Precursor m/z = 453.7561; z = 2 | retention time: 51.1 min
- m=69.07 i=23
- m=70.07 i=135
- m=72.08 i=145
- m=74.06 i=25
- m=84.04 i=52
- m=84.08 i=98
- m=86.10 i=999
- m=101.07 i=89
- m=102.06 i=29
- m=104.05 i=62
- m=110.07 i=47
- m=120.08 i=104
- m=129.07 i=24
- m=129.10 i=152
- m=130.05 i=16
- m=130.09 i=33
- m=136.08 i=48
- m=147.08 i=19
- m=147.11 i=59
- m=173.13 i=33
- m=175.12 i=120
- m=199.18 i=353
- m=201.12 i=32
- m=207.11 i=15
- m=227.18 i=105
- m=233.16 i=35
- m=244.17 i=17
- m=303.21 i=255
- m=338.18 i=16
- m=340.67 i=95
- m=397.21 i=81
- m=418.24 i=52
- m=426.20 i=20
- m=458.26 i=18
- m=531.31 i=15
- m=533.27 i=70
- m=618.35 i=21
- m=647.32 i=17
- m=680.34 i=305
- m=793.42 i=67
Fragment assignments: 86.10 (Imm-L/I); 199.18 (a2); 680.34 (y5); 303.21 (y2); 175.12 (y1); 227.18 (b2); 120.08 (Imm-F); 84.08 (Imm-K-NH3); 340.67 (y5^2+); 397.21 (y6^2+); 533.27 (y4); 793.42 (y6); 418.24 (y3)
Candidate: ILFDDKR (0.99)
Modified residues: none; Chemical formula: C41H67N11O12; Precursor mass error: +0.6 ppm; Cleavages seen: 6 of 6; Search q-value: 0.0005; Precursor neutral mass: 905.498 Da; Order not fixed by the main ion series: none

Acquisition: The study covers Homo sapiens and Mus musculus. Digestion: trypsin. Mass spectrometer used: Q Exactive.